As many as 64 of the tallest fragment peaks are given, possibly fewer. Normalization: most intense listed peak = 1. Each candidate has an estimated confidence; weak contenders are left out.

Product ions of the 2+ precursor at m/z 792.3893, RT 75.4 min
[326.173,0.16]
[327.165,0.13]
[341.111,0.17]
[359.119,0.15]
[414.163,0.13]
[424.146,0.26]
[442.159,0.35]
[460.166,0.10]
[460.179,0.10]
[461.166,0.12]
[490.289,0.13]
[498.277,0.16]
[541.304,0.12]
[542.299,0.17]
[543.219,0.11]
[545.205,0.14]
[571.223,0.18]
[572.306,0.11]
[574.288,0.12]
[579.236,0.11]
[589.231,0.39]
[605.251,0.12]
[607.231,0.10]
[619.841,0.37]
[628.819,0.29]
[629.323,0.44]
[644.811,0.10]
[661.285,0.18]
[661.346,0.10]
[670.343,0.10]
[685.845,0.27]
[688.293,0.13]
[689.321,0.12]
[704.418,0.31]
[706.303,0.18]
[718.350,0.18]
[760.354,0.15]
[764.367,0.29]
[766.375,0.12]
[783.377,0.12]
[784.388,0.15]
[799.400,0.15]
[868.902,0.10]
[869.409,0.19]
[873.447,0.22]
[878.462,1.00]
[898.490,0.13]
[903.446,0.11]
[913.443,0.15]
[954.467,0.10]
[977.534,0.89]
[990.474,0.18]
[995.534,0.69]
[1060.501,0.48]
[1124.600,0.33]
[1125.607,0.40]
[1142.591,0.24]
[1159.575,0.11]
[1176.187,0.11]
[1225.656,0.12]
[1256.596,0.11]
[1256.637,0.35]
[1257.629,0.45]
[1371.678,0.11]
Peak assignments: [(878.462, "y7"), (977.534, "y8"), (1125.607, "y9 isotope"), (442.159, "b4-H2O"), (1124.600, "y9"), (704.418, "y6"), (706.303, "b6"), (341.111, "b3-H2O"), (359.119, "b3"), (490.289, "y4"), (688.293, "b6-H2O"), (783.377, "precursor-H2O++"), (1225.656, "y10"), (579.236, "a5"), (670.343, "y11++"), (460.166, "b4"), (661.346, "y11-H2O++"), (607.231, "b5")]
Assignment: EDNTFVC(pam)TLETLK
Estimated confidence: 99%
Formula: C68H110N16O25S
Cleavages seen: 7 of 12
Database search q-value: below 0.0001
Neutral mass: 1582.764 Da
Order not shown by the fragments: E1-D2, T8-L9, E10-K13
Likely co-fragmented peptide: TLNPVFNEQFTFK/2 at m/z 792.91, with y4 542.299, y6 799.400, y7 913.443, y8 1060.501, y9 1159.575

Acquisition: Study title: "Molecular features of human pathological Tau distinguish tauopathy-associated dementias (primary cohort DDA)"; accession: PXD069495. The sample analysed here came from Homo sapiens. The sample: material: cerebral cortex; clinical group: chronic traumatic encephalopathy; extract: sarkosyl-insoluble fraction. Proteolysis was carried out with trypsin. For these measurements the instrument was timsTOF Pro.